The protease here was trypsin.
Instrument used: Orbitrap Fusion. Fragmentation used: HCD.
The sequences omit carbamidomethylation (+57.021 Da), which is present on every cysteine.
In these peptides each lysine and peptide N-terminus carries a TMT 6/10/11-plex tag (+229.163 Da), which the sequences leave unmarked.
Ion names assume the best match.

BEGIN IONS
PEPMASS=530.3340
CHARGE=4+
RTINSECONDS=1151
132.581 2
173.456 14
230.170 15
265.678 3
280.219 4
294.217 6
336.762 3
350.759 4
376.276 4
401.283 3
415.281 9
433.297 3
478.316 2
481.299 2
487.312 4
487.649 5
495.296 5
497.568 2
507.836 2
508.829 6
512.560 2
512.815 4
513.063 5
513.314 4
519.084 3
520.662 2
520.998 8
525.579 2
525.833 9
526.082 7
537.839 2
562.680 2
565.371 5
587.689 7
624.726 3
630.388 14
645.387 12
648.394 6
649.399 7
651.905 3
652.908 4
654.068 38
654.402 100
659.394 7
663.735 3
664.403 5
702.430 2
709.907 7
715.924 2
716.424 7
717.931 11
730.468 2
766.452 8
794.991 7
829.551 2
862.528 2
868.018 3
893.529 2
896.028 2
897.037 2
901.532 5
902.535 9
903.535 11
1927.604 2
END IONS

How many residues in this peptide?
10 residues.

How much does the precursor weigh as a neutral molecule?
By the relation M = (m/z − 1.00728) × 4, M is 2117.307 Da.

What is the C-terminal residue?
Residue: lysine (K).

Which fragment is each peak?
230.170 intact tag, 645.387 y_7(2+), 525.833 precursor-H2O(4+), 415.281 b_3(2+), 766.452 y_9(2+), 526.082 precursor-NH3(4+), 794.991 b_7(2+), 659.394 y_4, 709.907 y_8(2+), 294.217 b_1(2+), 508.829 y_5(2+), 487.649 b_6(3+) iso1, 495.296 b_4(2+), 565.371 y_6(2+), 487.312 b_6(3+), 376.276 y_1, 350.759 b_2(2+), 433.297 y_2, 265.678 y_3(2+), 562.680 b_8(3+), 829.551 b_3, 730.468 b_6(2+)

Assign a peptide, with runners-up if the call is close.
KLECLKEPGK
Assignment confidence: 99%
Competing matches: none